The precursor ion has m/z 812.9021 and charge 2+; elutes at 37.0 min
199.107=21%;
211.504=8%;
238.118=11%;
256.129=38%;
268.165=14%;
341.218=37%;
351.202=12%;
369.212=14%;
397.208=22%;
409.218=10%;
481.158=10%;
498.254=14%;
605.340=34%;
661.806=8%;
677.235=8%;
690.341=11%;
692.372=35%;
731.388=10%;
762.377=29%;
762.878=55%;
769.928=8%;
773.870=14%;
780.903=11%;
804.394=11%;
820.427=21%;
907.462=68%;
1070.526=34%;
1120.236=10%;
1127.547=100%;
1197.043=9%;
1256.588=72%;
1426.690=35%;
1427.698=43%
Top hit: TPGLEGYSQSPVFSR
Conf.: almost certain, 99%
Other candidates: none close
Mods: none
Elemental formula: C72H109N19O24
Monoisotopic mass: 1623.7893 Da
Share of listed intensity explained: 81%
Bond coverage: 11 of 14
Measured neutral mass: 1623.790 Da
Peak identities: b2 (199.107); b3-H2O (238.118); b3 (256.129); internal PGL (268.165); a4 (341.218); b4-H2O (351.202); b4 (369.212); internal PGLE (397.208); y3 (409.218); b5 (498.254); y5 (605.340); y6 (692.372); y14 2+ (762.377); precursor-NH3 2+ (804.394); y7 (820.427); y8 (907.462); y9 (1070.526); y10 (1127.547); y11 (1256.588); y13 (1426.690); y13 isotope (1427.698)

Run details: Organism: Thermochaetoides thermophila. The digestion used trypsin. Which instrument and fragmentation? Orbitrap Fusion Lumos and HCD.